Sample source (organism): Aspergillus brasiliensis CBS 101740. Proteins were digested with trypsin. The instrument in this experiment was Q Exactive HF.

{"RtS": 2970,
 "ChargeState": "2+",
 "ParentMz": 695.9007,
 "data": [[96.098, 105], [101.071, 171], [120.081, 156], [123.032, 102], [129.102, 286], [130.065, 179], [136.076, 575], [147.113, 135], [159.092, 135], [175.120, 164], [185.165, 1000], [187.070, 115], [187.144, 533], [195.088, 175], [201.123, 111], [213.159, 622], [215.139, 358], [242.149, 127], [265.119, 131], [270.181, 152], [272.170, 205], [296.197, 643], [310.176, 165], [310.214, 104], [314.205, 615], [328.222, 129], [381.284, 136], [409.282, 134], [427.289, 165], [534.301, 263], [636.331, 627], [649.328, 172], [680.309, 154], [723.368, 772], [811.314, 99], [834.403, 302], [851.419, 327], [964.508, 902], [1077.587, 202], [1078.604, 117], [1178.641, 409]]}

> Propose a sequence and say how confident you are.
IVTILQSPTQYK
Certainty: 99%

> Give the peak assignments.
147.113 y1, 310.176 y2, 636.331 y5, 723.368 y6, 851.419 y7, 964.508 y8, 1077.587 y9, 1178.641 y10, 213.159 b2, 314.205 b3, 427.289 b4, 129.102 y1-H2O, 834.403 y7-NH3, 296.197 b3-H2O, 409.282 b4-H2O, 185.165 a2, 187.144 int(TI-CO), 201.123 int(VT), 215.139 int(TI), 242.149 int(LQ), 310.214 int(TIL-H2O), 328.222 int(TIL), 101.071 Q immonium, 136.076 Y immonium

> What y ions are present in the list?
y1, y2, y5, y6, y7, y8, y9 and y10.

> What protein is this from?
Ribosomal protein S13p/S18e (ASPBRDRAFT_205622, A0A1L9UNP1), residues 74 to 85.